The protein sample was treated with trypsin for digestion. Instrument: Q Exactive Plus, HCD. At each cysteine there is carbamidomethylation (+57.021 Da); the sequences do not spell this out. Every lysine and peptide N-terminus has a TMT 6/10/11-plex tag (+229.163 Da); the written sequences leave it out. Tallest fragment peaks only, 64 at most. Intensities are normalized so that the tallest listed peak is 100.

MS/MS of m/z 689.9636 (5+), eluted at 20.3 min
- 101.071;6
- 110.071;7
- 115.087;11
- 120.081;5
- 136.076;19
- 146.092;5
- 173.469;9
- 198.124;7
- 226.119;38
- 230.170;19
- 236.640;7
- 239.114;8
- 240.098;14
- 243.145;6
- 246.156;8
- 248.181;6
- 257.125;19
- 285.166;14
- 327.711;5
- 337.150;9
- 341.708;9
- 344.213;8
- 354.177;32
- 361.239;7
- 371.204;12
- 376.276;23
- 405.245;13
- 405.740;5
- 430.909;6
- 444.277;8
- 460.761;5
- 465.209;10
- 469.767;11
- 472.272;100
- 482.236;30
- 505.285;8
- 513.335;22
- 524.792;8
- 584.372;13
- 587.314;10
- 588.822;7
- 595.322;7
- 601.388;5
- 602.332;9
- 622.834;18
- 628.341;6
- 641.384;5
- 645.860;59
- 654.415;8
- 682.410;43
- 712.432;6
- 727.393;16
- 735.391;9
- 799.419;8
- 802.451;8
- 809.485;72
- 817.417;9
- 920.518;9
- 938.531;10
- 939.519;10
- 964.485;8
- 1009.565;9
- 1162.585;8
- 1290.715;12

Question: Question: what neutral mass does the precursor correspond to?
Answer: With 1.00728 as the proton mass, (m/z − 1.00728) × 5 = 3444.782 Da.

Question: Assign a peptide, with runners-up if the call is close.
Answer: NQPLQQACTQPQQQLYPQQQPQAHK
Match confidence: 0.99
Next best: none

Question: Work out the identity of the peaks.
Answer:
  472.272 b2
  809.485 y5
  645.860 y9²⁺
  682.410 b4
  226.119 internal-QP
  354.177 internal-QPQ
  482.236 internal-QPQQ
  376.276 y1
  513.335 y2
  230.170 cleaved tag
  136.076 Y immonium
  257.125 internal-QQ
  727.393 y10²⁺
  584.372 y3
  405.245 y5²⁺
  1290.715 y9
  938.531 b6
  1009.565 b7
  920.518 b6-H2O
  524.792 y7-NH3²⁺
  344.213 b1
  444.277 a2
  654.415 a4
  588.822 y8-NH3²⁺
  595.322 internal-PQQQL
  198.124 internal-QP-CO
  110.071 H immonium
  430.909 y9³⁺
  101.071 Q immonium
  712.432 y4
  460.761 y6-NH3²⁺

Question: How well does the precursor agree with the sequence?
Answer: We calculate m/z 689.9618, so the error is +2.6 ppm.

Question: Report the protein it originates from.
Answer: Cryptic loci regulator 2 N-terminal domain-containing protein (CTHT_0034380, G0S668, Chaetomium thermophilum), residues 152 to 176.

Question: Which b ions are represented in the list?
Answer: b1, b2, b4, b6 and b7.